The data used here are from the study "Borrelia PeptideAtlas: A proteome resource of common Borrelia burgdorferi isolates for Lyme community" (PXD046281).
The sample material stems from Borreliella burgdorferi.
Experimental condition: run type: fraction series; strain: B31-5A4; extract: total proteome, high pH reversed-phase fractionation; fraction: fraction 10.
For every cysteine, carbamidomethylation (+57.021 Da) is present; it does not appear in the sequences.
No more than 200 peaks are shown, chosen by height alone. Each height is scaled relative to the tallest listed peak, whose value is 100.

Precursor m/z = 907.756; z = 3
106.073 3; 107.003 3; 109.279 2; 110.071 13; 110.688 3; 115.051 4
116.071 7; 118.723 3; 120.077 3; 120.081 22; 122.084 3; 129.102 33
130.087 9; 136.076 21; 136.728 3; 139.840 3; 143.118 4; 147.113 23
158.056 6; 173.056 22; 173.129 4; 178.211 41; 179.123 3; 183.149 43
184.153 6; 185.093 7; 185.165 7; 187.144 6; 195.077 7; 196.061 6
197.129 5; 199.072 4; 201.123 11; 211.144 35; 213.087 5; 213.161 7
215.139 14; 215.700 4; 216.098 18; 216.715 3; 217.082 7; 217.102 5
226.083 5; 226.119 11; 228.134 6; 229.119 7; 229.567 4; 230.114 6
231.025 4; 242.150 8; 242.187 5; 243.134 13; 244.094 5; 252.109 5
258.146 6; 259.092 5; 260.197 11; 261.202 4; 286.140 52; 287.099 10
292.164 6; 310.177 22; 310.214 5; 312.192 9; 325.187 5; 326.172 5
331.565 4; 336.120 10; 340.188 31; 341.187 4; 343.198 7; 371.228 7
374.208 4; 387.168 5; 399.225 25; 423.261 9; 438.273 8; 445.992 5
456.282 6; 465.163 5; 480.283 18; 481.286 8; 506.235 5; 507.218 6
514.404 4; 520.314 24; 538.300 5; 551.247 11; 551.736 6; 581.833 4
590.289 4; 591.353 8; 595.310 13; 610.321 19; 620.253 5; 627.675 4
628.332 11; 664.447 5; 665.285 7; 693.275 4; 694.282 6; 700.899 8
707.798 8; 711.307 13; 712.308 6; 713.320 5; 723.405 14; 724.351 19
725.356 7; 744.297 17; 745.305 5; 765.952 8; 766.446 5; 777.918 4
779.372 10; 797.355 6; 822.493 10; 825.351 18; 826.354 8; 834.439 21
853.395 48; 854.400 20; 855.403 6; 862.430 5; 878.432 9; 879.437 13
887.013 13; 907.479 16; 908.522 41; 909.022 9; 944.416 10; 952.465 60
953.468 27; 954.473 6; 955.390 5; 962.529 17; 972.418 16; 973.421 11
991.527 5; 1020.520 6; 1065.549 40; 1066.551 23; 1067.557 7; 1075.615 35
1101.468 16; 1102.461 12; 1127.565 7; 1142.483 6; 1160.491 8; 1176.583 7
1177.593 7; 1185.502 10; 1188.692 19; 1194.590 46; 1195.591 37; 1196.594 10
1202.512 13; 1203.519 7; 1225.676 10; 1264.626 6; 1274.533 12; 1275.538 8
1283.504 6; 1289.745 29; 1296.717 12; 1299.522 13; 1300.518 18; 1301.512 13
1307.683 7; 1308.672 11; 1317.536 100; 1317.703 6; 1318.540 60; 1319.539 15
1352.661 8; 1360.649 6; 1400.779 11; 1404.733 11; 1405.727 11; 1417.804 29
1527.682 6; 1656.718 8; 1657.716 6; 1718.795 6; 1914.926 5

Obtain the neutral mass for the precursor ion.
That works out to 2720.246 Da: (m/z − 1.00728) × 3.

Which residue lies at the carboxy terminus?
Lysine, symbol K.

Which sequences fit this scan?
(+42.01)-N(+0.98)ESSLHNFETDPIEIVEEDGYLK (fairly confident); (+42.01)-NESSLHN(+0.98)FETDPIEIVEEDGYLK (doubtful)
These differ only in where the modification sits.

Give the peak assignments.
110.071 Imm-H; 120.081 Imm-F; 129.102 y1-H2O; 130.087 y1-NH3; 136.076 Imm-Y; 147.113 y1; 242.187 y2-H2O; 259.092 a2; 260.197 y2; 261.202 y2 isotope; 287.099 b2; 326.172 internal DPI; 336.120 internal DGY; 340.188 internal PIE; 341.187 internal PIE isotope; 423.261 y3; 465.163 internal EDGY; 480.283 y4; 481.286 y4 isotope; 551.247 b9++; 595.310 y5; 693.275 b6-H2O; 694.282 b6-NH3; 707.798 b12++; 711.307 b6; 712.308 b6 isotope; 713.320 b6 2nd isotope; 724.351 y6; 725.356 y6 isotope; 797.355 a7; 825.351 b7; 826.354 b7 isotope; 853.395 y7; 854.400 y7 isotope; 855.403 y22+++; 944.416 a8; 952.465 y8; 953.468 y8 isotope; 954.473 y8 2nd isotope; 955.390 b8-NH3; 972.418 b8; 973.421 b8 isotope; 1065.549 y9; 1066.551 y9 isotope; 1067.557 y9 2nd isotope; 1101.468 b9; 1102.461 b9 isotope; 1176.583 y10-H2O; 1177.593 y10-NH3; 1185.502 b10-NH3; 1194.590 y10; 1195.591 y10 isotope; 1196.594 y10 2nd isotope; 1202.512 b10; 1203.519 b10 isotope; 1299.522 b11-H2O; 1300.518 b11-NH3; 1301.512 b11-NH3 isotope; 1307.683 y11; 1308.672 y11 isotope; 1317.536 b11; 1318.540 b11 isotope; 1319.539 b11 2nd isotope; 1404.733 y12; 1405.727 y12 isotope; 1527.682 b13; 1656.718 b14; 1657.716 b14 isotope